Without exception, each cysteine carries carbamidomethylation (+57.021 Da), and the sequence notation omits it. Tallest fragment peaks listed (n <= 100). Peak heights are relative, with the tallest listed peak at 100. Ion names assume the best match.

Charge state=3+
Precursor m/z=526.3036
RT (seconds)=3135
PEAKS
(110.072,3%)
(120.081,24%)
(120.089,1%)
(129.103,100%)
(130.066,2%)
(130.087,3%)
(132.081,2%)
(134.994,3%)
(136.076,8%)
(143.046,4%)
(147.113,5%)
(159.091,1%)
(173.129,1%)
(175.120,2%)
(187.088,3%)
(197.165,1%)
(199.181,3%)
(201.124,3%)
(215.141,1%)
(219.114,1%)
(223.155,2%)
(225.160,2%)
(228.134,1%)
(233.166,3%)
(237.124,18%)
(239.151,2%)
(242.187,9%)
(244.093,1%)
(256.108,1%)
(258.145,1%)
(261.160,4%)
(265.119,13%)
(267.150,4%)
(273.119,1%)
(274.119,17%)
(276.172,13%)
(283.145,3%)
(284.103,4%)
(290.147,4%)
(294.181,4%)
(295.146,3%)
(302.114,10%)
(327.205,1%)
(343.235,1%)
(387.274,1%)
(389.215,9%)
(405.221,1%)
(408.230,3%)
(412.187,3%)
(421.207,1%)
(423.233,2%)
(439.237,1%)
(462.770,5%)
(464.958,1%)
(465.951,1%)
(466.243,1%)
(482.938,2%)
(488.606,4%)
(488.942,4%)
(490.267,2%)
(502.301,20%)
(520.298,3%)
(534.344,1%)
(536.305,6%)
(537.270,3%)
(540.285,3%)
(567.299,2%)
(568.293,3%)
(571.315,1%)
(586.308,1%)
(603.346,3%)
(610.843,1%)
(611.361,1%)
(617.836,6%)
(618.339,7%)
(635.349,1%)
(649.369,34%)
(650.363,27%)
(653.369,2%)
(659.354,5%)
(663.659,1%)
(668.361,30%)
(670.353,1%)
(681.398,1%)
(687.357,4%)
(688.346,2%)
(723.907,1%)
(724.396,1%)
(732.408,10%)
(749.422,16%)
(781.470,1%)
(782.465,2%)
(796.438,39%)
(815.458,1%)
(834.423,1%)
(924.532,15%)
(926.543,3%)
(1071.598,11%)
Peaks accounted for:
| m/z | ion |
|---|---|
| 290.147 | y2 +RD |
| 389.215 | y3 +V |
| 502.301 | y4 +I |
| 649.369 | y5 +F |
| 796.438 | y6 +F |
| 924.532 | y7 +K |
| 462.770 | y7++ |
| 1071.598 | y8 +F |
| 536.305 | y8++ |
| 617.836 | y9++ +Y |
| 668.361 | y10++ +T |
| 732.408 | y11++ +K |
| 488.606 | y11+++ |
| 242.187 | b2 +LK |
| 343.235 | b3 +T |
| 653.369 | b5 +YF |
| 781.470 | b6 +K |
| 273.119 | y2-NH3 |
| 659.354 | y10-H2O++ |
| 225.160 | b2-NH3 |
| 520.298 | precursor-H2O+++ |
| 233.166 | internal FI-CO |
| 237.124 | internal TY-CO |
| 261.160 | internal FI |
| 265.119 | internal TY |
| 267.150 | internal FF-CO |
| 276.172 | internal FK |
| 295.146 | internal FF |
| 408.230 | internal FFI |
| 412.187 | internal TYF |
| 439.237 | internal YFK |
| 540.285 | internal KTYF |
| 586.308 | internal YFKF |
| 120.081 | immonium F |
| 136.076 | immonium Y |
| 488.942 | y11+++ M+1 |
| 618.339 | y9++ M+1 |
Leading candidate: LKTYFKFFIVRD 0.99
Mods: none | Formula: C79H117N17O17 | Theoretical neutral mass: 1575.8813 Da | Matched intensity: 54% | Bonds covered: 10 of 11 | Source protein: Carbohydrate sulfotransferase 10 (CHST10, O43529) | Protein positions: 179-190 | Protein's organism: Homo sapiens | Precursor neutral mass: 1575.889 Da | Order not fixed by the main ion series: R11-D12

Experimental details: organism=Homo sapiens. How were the ions fragmented? By HCD.